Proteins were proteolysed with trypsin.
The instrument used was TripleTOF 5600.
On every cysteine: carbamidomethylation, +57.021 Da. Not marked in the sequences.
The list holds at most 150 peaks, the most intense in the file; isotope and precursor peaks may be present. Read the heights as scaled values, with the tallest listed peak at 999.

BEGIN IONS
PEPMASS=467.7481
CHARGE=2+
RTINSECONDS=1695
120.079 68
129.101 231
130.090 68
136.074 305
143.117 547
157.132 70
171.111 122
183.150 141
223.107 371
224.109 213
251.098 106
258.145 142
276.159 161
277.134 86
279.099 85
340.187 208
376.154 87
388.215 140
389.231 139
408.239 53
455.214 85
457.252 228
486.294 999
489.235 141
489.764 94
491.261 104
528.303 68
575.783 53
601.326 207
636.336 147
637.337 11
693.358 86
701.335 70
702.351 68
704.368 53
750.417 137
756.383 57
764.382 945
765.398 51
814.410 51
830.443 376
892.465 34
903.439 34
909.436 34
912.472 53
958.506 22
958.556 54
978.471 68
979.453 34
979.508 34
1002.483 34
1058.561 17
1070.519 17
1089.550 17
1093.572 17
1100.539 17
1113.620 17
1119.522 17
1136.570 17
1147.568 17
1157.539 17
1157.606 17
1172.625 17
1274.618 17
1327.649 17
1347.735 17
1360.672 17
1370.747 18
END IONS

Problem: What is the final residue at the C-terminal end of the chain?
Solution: Lysine (K).

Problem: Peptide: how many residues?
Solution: The peptide is 8 residues long.

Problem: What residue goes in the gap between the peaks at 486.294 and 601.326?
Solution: With a residue mass of 115.027, aspartate (D) matches the gap of 115.032.

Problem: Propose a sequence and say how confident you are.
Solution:
* GIYDPIEK (prob. 0.90)

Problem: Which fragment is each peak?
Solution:
- 136.07: imm Y
- 143.12: a2
- 171.11: b2
- 258.15: y2-H2O
- 276.16: y2
- 279.10: internal YD
- 340.19: internal PIE
- 376.15: internal YDP
- 455.21: internal DPIE
- 486.29: y4
- 489.24: internal IYDP
- 601.33: y5
- 764.38: y6